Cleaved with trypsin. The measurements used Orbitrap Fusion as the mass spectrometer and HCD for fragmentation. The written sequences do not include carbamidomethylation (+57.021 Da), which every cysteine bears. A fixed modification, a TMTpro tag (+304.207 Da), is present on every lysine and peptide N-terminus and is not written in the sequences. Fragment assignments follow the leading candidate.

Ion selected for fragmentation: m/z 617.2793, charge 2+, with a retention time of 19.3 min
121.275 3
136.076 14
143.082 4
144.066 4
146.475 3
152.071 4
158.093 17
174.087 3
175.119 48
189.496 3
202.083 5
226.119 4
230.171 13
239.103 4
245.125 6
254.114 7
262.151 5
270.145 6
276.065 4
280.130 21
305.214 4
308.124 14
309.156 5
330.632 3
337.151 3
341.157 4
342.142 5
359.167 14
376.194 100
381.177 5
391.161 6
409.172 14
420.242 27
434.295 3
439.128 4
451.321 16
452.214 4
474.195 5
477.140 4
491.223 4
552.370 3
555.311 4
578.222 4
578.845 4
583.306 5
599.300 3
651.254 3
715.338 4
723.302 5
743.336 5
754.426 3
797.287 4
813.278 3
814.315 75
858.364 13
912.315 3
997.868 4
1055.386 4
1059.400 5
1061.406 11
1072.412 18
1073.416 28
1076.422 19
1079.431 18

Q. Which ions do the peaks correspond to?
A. y1 +R (175.119), y2 +S (262.151), y3 +N (376.194), y4 +D (491.223), y5 +C (651.254), y6 +Y (814.315), b1 +D (420.242), b2 +Y (583.306), b3 +C (743.336), b4 +D (858.364), y1-NH3 (158.093), y2-NH3 (245.125), y3-NH3 (359.167), y4-NH3 (474.195), y6-NH3 (797.287), a2 (555.311), a3 (715.338), int. NS-CO (174.087), int. NS (202.083), int. CD (276.065), int. YCD (439.128), int. CDNS (477.140), Y immonium (136.076), whole tag (305.214)

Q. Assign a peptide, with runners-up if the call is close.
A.
#1 DYCDNSR: 99%

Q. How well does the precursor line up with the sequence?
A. Calculated m/z: 617.2781; error: +1.9 ppm.

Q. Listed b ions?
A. b1, b2, b3 and b4.

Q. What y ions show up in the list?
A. y1, y2, y3, y4, y5 and y6.